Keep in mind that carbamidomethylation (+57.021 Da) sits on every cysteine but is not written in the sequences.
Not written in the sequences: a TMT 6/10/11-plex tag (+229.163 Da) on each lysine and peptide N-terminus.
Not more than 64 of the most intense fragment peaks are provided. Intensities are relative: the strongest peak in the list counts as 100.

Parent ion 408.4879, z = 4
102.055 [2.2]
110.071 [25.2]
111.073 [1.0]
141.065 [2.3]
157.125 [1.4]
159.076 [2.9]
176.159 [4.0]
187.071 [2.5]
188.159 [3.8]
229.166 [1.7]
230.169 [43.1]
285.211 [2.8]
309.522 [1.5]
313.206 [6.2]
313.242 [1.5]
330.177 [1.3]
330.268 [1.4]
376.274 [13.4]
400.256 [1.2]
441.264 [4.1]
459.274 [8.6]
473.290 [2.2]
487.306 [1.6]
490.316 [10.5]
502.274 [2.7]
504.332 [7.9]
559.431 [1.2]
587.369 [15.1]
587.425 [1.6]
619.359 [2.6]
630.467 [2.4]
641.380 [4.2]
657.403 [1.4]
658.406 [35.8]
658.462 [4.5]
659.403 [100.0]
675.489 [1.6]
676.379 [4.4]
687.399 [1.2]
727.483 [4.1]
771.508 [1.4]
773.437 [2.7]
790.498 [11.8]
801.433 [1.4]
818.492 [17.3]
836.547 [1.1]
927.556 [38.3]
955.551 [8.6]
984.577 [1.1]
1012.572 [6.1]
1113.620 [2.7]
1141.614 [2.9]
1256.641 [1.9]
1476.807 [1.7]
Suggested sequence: KACHGENK 0.99
Molecular formula: C61[13C]12H122N17[15N]3O19S | Bond coverage: 7 of 7 | Neutral mass: 1629.922 Da
Ion assignments: imm. E at 102.06, imm. H at 110.07, imm. H isotope at 111.07, whole tag at 230.17, y4-NH3++ at 330.18, y1 at 376.27, y2-NH3 at 473.29, y2 at 490.32, a1 at 559.43, b1 at 587.43, y3 at 619.36, a2 at 630.47, b2 at 658.46, y4 at 676.38, a3 at 790.50, b3 at 818.49, a4 at 927.56, b4 at 955.55, a5 at 984.58, b5 at 1012.57, a6 at 1113.62, b6 at 1141.61

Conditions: The sample material stems from Nematostella vectensis. Recorded for this sample: material: decellularized mesoglea (extracellular matrix). Cleaved with trypsin. The data come from Q Exactive.